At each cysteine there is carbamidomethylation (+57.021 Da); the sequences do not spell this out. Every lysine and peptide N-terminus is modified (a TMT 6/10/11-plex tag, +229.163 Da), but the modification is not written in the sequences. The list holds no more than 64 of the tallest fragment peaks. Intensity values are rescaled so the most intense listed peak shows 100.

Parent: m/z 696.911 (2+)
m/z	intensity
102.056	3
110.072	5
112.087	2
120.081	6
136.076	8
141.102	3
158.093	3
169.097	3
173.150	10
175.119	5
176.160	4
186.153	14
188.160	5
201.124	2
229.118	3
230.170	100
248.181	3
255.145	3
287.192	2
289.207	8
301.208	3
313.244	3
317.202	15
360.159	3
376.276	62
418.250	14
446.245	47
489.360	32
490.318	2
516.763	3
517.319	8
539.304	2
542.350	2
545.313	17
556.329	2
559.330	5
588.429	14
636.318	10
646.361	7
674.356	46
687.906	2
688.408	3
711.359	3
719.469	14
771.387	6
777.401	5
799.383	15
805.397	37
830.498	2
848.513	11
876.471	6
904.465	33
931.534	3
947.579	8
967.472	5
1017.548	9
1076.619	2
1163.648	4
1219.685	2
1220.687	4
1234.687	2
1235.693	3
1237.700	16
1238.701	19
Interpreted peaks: {"y1": 376.28, "y2": 489.36, "y3": 588.43, "y4": 719.47, "y5": 848.51, "y6": 947.58, "y7": 1076.62, "b1": 317.20, "b2": 446.25, "b3": 545.31, "b4": 674.36, "b5": 805.40, "b6": 904.47, "b7": 1017.55, "y5-H2O": 830.50, "a1": 289.21, "a2": 418.25, "a3": 517.32, "a4": 646.36, "a5": 777.40, "a6": 876.47, "precursor-H2O 2+": 687.91, "internal EV-CO": 201.12, "internal EV": 229.12, "internal VEM": 360.16, "E immonium": 102.06, "intact tag": 230.17, "precursor-H2O 2+ isotope": 688.41}
What it could be:
1) SEVEMVIK [99%]
Modifications: only the fixed ones | Calculated monoisotopic mass: 1391.8100 Da | Matched intensity: 73% | Cleavages seen: 7 of 7 | Species: Mus musculus

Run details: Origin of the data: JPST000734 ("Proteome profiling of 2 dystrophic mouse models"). organism=Mus musculus. Conditions of this sample: strain: C57BL/6 background; material: tibialis anterior muscle; health: mixed: healthy and Duchenne muscular dystrophy models; time: 16 weeks of age; multiplexed genotypes: wild type, mdx, mdx52 (3 mice each); fraction: IEF fraction 48. Cleaved with trypsin. For these measurements the instrument was Q Exactive and fragmentation was done by HCD.